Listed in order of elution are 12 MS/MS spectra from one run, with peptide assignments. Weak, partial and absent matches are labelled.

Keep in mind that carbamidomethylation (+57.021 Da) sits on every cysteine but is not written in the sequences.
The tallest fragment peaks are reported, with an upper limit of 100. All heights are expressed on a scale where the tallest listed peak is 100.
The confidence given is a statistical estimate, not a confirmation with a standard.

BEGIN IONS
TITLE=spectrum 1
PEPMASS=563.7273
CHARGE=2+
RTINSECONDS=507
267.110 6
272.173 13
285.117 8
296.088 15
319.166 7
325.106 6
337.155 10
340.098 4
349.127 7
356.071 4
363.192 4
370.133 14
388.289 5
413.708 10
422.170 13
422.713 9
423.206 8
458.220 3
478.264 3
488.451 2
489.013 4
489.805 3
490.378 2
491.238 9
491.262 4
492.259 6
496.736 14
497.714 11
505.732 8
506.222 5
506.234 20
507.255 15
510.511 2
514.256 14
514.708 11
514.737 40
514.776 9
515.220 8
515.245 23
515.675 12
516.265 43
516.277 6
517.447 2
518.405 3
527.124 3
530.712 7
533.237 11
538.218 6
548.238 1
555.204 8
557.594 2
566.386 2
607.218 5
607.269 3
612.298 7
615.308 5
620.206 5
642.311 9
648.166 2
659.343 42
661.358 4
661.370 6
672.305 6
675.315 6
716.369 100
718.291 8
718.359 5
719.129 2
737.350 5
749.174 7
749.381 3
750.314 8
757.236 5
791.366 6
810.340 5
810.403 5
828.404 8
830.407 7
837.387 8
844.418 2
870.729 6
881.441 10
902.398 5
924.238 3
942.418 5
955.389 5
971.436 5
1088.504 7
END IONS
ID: S(+79.97)DQGPAQTSR
Match confidence: 99%
Not ruled out: -
Elemental formula: C40H68N15O21P
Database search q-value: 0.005
Precursor neutral mass: 1125.440 Da
Peaks accounted for: y(3) (363.192), b(4)-H3PO4 (370.133), y(8)-H2O(2+) (413.708), y(8)(2+) (422.713), y(4) (491.262), precursor-H3PO4(2+) (514.737), b(6)-H3PO4 (538.218), precursor-NH3(2+) (555.204), y(6)-NH3 (642.311), y(6) (659.343), y(7) (716.369), y(8) (844.418), y(9)-NH3 (942.418)

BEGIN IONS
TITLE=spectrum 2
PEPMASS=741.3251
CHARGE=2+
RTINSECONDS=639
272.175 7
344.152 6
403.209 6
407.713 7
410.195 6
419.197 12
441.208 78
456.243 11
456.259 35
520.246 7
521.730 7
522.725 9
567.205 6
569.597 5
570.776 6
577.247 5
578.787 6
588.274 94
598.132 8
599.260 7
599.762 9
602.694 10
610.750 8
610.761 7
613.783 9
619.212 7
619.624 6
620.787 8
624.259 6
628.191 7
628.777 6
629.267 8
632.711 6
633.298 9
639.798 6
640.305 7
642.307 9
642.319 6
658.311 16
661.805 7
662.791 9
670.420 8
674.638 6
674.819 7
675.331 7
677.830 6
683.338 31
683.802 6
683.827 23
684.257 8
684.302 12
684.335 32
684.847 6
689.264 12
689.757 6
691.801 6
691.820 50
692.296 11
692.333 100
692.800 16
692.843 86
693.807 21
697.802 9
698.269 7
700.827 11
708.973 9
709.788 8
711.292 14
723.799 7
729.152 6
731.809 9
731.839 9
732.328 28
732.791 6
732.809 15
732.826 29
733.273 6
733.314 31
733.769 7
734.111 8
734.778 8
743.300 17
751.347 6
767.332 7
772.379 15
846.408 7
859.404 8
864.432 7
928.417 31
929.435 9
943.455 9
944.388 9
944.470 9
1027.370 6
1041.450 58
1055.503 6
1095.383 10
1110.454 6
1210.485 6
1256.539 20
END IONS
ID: PQSQPPHSS(+79.97)PSPR
Match confidence: 98%
Not ruled out: -
Elemental formula: C59H93N20O23P
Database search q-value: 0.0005
Precursor neutral mass: 1480.636 Da
Peaks accounted for: y(2) (272.175), b(4) (441.208), y(4) (456.259), b(5)-H2O (520.246), y(11)(2+) (628.777), y(12)-H2O(2+) (683.802), y(12)-NH3(2+) (684.302), precursor-H3PO4(2+) (692.333), y(12)(2+) (692.800), precursor-H2O(2+) (732.328), precursor-NH3(2+) (732.809), precursor-H2O(2+) M+1 (732.826), b(7) (772.379), y(8)-H3PO4 (846.408), b(8) (859.404), b(9)-H3PO4 (928.417), y(8) (944.388), y(9) (1041.450), b(11) (1210.485), y(11) (1256.539)

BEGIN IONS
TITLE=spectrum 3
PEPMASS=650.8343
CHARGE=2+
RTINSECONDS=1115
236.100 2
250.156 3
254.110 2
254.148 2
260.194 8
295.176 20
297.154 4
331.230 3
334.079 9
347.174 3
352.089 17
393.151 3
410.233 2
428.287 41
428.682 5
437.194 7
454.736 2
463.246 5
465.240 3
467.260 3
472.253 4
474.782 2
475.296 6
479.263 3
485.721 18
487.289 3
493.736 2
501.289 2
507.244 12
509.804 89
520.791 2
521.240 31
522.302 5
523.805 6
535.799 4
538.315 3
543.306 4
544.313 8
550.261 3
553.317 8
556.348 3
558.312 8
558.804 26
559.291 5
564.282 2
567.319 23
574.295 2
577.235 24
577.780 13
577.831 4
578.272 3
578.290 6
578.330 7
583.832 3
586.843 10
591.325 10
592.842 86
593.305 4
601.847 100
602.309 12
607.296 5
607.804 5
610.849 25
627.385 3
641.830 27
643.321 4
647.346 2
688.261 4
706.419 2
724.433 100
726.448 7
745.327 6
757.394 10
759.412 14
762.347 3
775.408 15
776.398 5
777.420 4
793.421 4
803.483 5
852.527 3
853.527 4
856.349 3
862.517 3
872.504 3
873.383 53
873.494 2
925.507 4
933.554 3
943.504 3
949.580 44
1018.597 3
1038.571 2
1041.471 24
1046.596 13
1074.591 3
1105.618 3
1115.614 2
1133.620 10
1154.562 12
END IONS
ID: PSS(+79.97)PKPAQPALK
Match confidence: 99%
Not ruled out: -
Elemental formula: C55H94N15O19P
Precursor neutral mass: 1299.654 Da
Peaks accounted for: b(3)-H3PO4 (254.110), y(2) (260.194), internal PAQ (297.154), y(3) (331.230), b(3)-H2O (334.079), b(3) (352.089), internal S(+79.97)PK (393.151), y(4) (428.287), b(8)-NH3(2+) (428.682), b(8)(2+) (437.194), internal PAQPA (465.240), b(10)-H3PO4(2+) (472.253), y(9)(2+) (475.296), b(5)-H3PO4 (479.263), b(9)(2+) (485.721), y(10)-H3PO4(2+) (509.804), b(10)(2+) (521.240), internal PKPAQ (522.302), y(11)-H3PO4(2+) (553.317), y(5) (556.348), b(5) (577.235), b(11)(2+) (577.780), internal PAQPAL (578.330), y(11)-H2O(2+) (593.305), precursor-H3PO4(2+) (601.847), y(11)(2+) (602.309), y(6) (627.385), precursor-H2O(2+) (641.830), b(7)-H3PO4 (647.346), y(7) (724.433), b(7) (745.327), b(8)-H3PO4 (775.408), y(8) (852.527), b(8)-NH3 (856.349), b(8) (873.383), b(10)-H3PO4 (943.504), y(9) (949.580), y(10)-H3PO4 (1018.597), b(10) (1041.471), y(11)-H3PO4 (1105.618), b(11) (1154.562)

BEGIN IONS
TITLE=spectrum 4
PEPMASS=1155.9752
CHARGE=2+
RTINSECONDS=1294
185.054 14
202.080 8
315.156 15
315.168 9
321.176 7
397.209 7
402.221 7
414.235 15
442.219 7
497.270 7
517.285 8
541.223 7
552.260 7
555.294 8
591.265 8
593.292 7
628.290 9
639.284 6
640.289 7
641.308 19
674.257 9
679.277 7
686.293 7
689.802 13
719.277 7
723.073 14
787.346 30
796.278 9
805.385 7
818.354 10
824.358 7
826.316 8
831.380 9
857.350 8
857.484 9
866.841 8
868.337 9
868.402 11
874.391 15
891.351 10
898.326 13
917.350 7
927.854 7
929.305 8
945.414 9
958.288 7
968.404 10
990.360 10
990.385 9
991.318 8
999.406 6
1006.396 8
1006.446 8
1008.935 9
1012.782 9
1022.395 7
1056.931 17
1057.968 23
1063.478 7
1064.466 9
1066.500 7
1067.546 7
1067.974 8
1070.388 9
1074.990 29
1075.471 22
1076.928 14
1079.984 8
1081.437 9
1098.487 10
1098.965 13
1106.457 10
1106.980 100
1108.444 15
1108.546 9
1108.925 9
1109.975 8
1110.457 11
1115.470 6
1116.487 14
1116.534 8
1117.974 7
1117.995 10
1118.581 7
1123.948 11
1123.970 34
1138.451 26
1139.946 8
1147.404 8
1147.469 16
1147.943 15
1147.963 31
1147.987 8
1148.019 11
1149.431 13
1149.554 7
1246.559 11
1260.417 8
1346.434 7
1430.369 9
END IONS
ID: NSLVTGGEDDRM(+15.99)S(+79.97)VNSGSSSSK with an M+1 precursor
Match confidence: 65%
Not ruled out: NSLVTGGEDDRM(+15.99)SVNS(+79.97)GSSSSK with an M+1 precursor 5%; NSLVT(+79.97)GGEDDRM(+15.99)SVNSGSSSSK with an M+1 precursor 5%
Precursor neutral mass: 2309.936 Da (M+1 peak)
Peaks accounted for under the best match: b(2)-NH3 (185.054), b(2) (202.080), b(3) (315.168), y(3) (321.176), b(4)-NH3 (397.209), b(4) (414.235), b(5)-H2O (497.270), y(6) (552.260), y(7) (639.284), y(7) M+1 (640.289), y(13)(2+) (719.277), b(15)-H3PO4(2+) (787.346), y(17)(2+) (898.326), y(11)-NH3 (1149.431)

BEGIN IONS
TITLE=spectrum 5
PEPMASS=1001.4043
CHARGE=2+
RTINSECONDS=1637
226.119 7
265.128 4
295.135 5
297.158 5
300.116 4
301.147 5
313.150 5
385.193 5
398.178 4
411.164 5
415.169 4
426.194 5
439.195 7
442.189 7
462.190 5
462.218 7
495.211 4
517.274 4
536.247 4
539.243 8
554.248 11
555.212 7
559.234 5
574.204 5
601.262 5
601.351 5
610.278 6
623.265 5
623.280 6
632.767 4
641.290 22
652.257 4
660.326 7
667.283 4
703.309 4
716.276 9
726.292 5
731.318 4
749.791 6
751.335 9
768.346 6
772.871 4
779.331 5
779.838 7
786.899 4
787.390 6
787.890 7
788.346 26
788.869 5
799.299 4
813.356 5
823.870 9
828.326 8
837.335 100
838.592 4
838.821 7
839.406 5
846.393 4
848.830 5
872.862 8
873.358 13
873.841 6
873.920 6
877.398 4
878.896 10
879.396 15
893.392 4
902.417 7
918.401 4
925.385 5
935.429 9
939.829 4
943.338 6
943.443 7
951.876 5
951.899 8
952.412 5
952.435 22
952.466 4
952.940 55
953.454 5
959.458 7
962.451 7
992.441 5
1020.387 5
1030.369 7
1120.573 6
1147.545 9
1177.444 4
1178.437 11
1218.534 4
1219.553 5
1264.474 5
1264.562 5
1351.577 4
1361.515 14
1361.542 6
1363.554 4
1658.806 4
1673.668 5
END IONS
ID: EGAAPQSPSFSGSEDSGS(+79.97)PK
Match confidence: 95%
Not ruled out: -
Elemental formula: C79H121N22O37P
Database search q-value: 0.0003
Precursor neutral mass: 2000.794 Da
Peaks accounted for: internal APQ (297.158), internal PQS (313.150), y(3) (411.164), b(5) (426.194), b(6)-H2O (536.247), b(6) (554.248), y(5) (555.212), b(7)-H2O (623.280), b(7) (641.290), y(14)-NH3(2+) (716.276), y(8)-H3PO4 (788.346), y(7) (799.299), y(17)-H3PO4(2+) (823.870), y(16)-H2O(2+) (828.326), y(16)(2+) (837.335), y(17)(2+) (872.862), y(17)(2+) M+1 (873.358), y(9) (943.338), precursor-H3PO4(2+) (952.412), y(10) (1030.369), y(11) (1177.444), y(12) (1264.474), y(13) (1361.515), y(16) (1673.668)

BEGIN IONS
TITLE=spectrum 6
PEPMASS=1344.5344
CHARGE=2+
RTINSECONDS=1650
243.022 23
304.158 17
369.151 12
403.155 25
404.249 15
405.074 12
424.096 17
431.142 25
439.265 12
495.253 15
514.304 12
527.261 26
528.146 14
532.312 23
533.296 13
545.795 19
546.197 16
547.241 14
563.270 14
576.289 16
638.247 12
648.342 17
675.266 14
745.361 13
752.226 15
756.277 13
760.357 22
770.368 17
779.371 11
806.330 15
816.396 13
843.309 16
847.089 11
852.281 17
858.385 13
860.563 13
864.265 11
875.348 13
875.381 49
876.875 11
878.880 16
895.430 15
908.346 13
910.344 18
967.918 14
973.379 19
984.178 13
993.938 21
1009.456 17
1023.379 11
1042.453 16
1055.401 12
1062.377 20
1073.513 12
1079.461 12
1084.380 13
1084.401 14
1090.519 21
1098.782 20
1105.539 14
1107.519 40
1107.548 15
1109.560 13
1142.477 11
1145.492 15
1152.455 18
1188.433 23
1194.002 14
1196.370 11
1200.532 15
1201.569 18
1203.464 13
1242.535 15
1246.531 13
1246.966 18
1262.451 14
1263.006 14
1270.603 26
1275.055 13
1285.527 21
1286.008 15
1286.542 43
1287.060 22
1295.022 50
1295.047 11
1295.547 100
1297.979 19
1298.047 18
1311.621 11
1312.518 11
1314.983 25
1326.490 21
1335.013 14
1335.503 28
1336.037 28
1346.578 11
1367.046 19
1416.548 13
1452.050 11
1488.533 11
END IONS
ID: SSAAETGRDPLDS(+79.97)EEEATSGAQDER
Match confidence: 45%
Not ruled out: SSAAETGRDPLDSEEEATS(+79.97)GAQDER 10%
Precursor neutral mass: 2687.054 Da
Peaks accounted for under the best match: y(2) (304.158), b(6) (547.241), b(13)-H2O(2+) (675.266), b(8) (760.357), y(16)-H3PO4(2+) (858.385), b(9) (875.381), y(18)-H3PO4(2+) (993.938), b(12) (1200.532), precursor-H3PO4(2+) (1295.547), precursor-NH3(2+) (1336.037), y(13) (1488.533)

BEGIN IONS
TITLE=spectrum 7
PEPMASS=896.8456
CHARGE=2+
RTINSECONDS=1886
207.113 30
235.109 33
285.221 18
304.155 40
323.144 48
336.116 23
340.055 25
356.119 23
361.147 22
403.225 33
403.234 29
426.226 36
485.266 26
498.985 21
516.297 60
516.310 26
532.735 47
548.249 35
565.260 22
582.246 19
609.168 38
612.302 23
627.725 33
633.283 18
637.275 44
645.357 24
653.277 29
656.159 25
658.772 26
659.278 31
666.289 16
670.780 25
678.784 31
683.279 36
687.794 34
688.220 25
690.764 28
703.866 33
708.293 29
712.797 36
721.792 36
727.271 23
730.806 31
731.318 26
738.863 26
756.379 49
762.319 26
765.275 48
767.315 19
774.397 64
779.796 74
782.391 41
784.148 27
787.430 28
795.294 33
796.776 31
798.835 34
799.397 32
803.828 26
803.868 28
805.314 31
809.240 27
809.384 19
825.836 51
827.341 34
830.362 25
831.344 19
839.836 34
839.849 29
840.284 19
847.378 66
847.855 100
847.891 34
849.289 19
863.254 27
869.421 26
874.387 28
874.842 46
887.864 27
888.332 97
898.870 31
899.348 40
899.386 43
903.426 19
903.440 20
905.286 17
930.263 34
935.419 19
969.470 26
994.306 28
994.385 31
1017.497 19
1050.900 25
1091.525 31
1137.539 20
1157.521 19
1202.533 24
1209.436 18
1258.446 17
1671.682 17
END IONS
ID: AYSGDS(+79.97)DNEEELVER
Match confidence: 85%
Not ruled out: AYS(+79.97)GDSDNEEELVER 15%
Elemental formula: C69H106N19O35P
Precursor neutral mass: 1791.677 Da
Peaks accounted for under the best match: a(2) (207.113), b(2) (235.109), internal GDS(+79.97) (340.055), b(4)-H2O (361.147), y(3) (403.234), y(4) (516.310), y(5) (645.357), y(11)-H3PO4(2+) (658.772), y(11)-H3PO4(2+) M+1 (659.278), y(12)-H2O(2+) (727.271), y(13)-H3PO4(2+) (730.806), y(6)-H2O (756.379), y(6) (774.397), y(13)(2+) (779.796), precursor-H3PO4(2+) (847.855), precursor-NH3(2+) (888.332), y(7) (903.440), y(8) (1017.497)

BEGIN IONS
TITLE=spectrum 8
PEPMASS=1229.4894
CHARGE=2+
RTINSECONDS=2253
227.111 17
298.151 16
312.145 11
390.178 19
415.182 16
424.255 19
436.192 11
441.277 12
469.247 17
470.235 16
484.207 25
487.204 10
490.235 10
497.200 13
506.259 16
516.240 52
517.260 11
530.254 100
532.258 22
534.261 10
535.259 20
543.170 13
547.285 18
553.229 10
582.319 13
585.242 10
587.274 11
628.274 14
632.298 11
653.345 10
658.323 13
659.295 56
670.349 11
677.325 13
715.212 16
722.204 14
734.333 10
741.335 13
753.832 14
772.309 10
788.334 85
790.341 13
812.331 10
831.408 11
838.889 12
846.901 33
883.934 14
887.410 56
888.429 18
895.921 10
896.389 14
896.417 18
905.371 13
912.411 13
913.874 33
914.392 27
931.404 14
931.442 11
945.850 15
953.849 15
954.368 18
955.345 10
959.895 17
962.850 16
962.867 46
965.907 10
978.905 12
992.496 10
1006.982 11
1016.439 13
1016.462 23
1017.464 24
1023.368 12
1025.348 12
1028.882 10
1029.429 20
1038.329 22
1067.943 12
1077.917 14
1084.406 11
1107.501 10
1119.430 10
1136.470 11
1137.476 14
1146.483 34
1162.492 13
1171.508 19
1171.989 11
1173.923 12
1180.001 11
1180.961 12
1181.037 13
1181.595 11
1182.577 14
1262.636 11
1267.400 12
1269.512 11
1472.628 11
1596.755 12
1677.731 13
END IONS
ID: GFVTEPQEES(+79.97)EEEVEEPEER
Match confidence: 90%
Not ruled out: -
Elemental formula: C99H149N24O47P
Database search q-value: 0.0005
Precursor neutral mass: 2456.964 Da
Peaks accounted for: internal EPQE (484.207), internal EEEV (487.204), a(5) (506.259), b(5)-H2O (516.240), y(4) (530.254), b(5) (534.261), y(5) (659.295), y(6) (788.334), y(7) (887.410), y(15)-H3PO4(2+) (913.874), y(15)-H2O(2+) (953.849), y(15)-NH3(2+) (954.368), y(15)(2+) (962.867), y(8) (1016.462), b(9) (1017.464), y(17)(2+) (1077.917), y(12)-H3PO4 (1472.628)

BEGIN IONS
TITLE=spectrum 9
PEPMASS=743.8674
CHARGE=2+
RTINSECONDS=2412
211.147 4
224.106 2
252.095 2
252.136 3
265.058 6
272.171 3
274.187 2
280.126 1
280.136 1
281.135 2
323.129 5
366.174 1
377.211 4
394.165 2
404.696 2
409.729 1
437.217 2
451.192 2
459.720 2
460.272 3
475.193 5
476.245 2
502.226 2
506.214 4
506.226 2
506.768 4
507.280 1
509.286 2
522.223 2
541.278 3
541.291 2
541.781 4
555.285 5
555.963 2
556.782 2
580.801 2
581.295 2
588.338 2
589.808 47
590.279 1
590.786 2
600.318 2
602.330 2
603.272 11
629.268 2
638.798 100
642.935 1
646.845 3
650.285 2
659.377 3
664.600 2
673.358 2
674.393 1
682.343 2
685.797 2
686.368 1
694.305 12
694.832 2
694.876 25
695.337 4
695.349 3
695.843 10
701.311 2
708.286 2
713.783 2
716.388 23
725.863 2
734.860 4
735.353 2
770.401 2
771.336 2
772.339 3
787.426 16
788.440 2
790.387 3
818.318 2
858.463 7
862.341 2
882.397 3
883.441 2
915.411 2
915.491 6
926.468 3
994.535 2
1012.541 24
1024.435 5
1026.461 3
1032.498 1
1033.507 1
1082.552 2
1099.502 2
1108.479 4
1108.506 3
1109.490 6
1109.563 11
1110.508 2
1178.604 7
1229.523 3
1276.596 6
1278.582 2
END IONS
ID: PLPS(+79.97)PGAAGAQALEK
Match confidence: 90%
Not ruled out: -
Elemental formula: C62H104N17O23P
Precursor neutral mass: 1485.720 Da
Peaks accounted for: b(2) (211.147), internal PS(+79.97) (265.058), b(4)-H3PO4 (377.211), y(4) (460.272), b(4) (475.193), y(11)(2+) (506.768), y(12)-H3PO4(2+) (541.291), y(5) (588.338), y(13)-H3PO4(2+) (589.808), y(12)(2+) (590.279), b(7)-H3PO4 (602.330), b(6) (629.268), y(13)(2+) (638.798), y(6) (659.377), b(8)-H3PO4 (673.358), precursor-H3PO4(2+) (694.876), y(14)(2+) (695.337), y(7) (716.388), precursor-H2O(2+) (734.860), precursor-NH3(2+) (735.353), y(8)-NH3 (770.401), b(8) (771.336), y(8) (787.426), y(9) (858.463), y(10) (915.491), y(11)-H2O (994.535), y(11) (1012.541), y(13)-H3PO4 (1178.604), y(13) (1276.596)

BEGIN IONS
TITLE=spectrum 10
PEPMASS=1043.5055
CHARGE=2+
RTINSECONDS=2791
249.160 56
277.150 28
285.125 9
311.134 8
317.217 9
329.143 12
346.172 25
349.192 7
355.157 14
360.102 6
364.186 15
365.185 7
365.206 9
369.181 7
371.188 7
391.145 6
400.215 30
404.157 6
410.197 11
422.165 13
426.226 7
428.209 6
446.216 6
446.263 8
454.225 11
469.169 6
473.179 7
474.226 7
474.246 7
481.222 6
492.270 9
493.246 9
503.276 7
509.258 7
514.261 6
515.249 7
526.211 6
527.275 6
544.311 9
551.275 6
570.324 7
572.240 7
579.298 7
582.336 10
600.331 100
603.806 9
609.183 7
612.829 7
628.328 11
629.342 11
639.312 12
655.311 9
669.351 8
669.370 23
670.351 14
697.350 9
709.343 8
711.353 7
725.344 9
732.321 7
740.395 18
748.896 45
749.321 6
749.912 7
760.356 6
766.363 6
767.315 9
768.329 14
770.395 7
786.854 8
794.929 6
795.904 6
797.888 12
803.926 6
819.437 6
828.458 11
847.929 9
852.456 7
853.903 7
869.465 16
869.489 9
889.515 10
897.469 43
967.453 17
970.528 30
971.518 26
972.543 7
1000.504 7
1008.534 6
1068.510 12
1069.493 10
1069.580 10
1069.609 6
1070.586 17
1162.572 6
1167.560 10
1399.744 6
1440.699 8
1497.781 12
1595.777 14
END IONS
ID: YISQPGSSVVTSLS(+79.97)PGEAVK
Match confidence: 98%
Not ruled out: -
Elemental formula: C88H145N22O34P
Precursor neutral mass: 2084.996 Da
Peaks accounted for: a(2) (249.160), b(2) (277.150), y(3) (317.217), internal PGSS (329.143), b(3)-H2O (346.172), b(3) (364.186), y(4) (446.263), internal PGEAV (454.225), internal TSLS(+79.97) (469.169), b(4)-H2O (474.226), y(5) (503.276), y(6)-H2O (582.336), y(6) (600.331), y(7)-H3PO4 (669.351), y(16)-H3PO4(2+) (748.896), y(7)-H2O (749.321), y(16)(2+) (797.888), y(9)-H3PO4 (869.465), y(9) (967.453), y(10)-H3PO4 (970.528), b(10)-H2O (1000.504), y(10) (1068.510), y(11)-H3PO4 (1069.580), y(11) (1167.560), y(15)-H3PO4 (1399.744), y(14) (1440.699)

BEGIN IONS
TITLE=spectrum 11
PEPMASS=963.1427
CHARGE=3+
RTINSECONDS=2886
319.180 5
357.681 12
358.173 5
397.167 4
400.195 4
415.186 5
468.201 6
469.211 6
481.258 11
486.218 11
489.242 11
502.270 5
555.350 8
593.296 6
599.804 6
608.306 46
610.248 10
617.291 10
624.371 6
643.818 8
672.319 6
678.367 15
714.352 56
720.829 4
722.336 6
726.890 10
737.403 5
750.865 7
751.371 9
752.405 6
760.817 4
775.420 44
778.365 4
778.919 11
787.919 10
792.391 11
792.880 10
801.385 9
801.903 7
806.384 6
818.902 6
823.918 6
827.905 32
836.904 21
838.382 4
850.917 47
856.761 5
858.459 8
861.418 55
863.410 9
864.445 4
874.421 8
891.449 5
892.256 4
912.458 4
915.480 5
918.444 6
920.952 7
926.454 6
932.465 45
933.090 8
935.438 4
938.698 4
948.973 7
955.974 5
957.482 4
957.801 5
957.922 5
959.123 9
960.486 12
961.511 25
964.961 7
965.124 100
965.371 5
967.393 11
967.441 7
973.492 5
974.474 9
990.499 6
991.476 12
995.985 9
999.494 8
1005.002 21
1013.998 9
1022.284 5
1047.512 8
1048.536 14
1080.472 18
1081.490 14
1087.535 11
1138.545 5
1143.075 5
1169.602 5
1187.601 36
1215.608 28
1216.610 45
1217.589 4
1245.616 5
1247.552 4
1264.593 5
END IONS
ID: KVEVVS(+79.97)PATPVPSETAPASVFPQN(+0.98)GAAR
Match confidence: 45%
Not ruled out: -
Precursor neutral mass: 2886.406 Da
Peaks accounted for: y(7)(2+) (357.681), internal PSETA (486.218), y(5) (489.242), b(5) (555.350), y(12)-NH3(2+) (599.804), y(12)(2+) (608.306), y(6) (617.291), b(6)-H3PO4 (624.371), y(13)(2+) (643.818), y(7) (714.352), b(6) (722.336), b(14)(2+) (750.865), b(14)(2+) M+1 (751.371), b(15)-H3PO4(2+) (752.405), b(16)-H3PO4(2+) (787.919), b(15)-H2O(2+) (792.391), b(15)-NH3(2+) (792.880), b(15)(2+) (801.385), b(16)-H2O(2+) (827.905), b(16)(2+) (836.904), y(17)(2+) (850.917), y(8) (861.418), y(18)-H2O(2+) (891.449), b(18)-NH3(2+) (912.458), b(19)-H3PO4(2+) (915.480), b(18)(2+) (920.952), y(19)(2+) (948.973), b(19)-NH3(2+) (955.974), precursor-NH3(3+) (957.482), y(9) (960.486), b(9)-H2O (973.492), b(9)-NH3 (974.474), y(20)-H2O(2+) (990.499), b(9) (991.476), y(20)(2+) (999.494), b(20)-H2O(2+) (1005.002), b(20)(2+) (1013.998), y(10) (1047.512), b(21)(2+) (1087.535), b(11)-H2O (1169.602), b(11) (1187.601), y(12) (1215.608)

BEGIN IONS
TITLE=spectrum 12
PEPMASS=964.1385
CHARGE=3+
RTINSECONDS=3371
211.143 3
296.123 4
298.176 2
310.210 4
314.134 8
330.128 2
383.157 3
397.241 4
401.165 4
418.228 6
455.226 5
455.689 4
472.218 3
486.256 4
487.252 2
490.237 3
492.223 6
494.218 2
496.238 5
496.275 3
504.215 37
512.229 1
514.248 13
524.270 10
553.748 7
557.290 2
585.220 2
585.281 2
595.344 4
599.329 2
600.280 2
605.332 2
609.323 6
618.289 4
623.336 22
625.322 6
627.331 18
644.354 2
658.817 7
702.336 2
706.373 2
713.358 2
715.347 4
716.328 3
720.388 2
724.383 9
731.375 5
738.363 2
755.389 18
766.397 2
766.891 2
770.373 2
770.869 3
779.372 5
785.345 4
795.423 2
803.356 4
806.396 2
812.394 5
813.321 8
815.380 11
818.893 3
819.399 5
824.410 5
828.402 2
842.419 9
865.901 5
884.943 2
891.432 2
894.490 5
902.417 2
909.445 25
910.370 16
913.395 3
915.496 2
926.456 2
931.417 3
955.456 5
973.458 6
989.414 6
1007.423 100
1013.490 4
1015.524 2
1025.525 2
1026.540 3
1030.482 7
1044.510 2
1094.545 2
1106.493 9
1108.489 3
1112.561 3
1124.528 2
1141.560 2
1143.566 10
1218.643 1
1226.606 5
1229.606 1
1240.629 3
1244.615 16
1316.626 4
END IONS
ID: EAEALLQSMGLTPESPIVFSEYWVPP
Match confidence: 90%
Not ruled out: -
Elemental formula: C134H200N28O41S
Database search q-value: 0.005
Precursor neutral mass: 2889.394 Da
Peaks accounted for: internal PES-H2O (296.123), internal SPI (298.176), internal PIV (310.210), internal PES (314.134), b(3) (330.128), b(4)-H2O (383.157), internal SPIV (397.241), b(4) (401.165), a(5) (486.256), b(5)-H2O (496.238), b(5) (514.248), internal PESPI (524.270), b(6)-H2O (609.323), internal PESPIV (623.336), b(6) (627.331), b(7)-NH3 (738.363), b(7) (755.389), b(8)-H2O (824.410), b(8) (842.419), b(9)-H2O (955.456), b(9) (973.458), b(10) (1030.482), b(11) (1143.566), b(12)-H2O (1226.606), b(12) (1244.615)

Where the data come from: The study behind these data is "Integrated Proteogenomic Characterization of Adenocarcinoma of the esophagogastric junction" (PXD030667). This one is from Homo sapiens. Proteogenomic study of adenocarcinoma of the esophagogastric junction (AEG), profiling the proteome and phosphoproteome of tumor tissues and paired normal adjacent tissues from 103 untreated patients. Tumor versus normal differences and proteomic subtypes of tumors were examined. Digestion enzyme: trypsin. The instrument in this experiment was autoflex.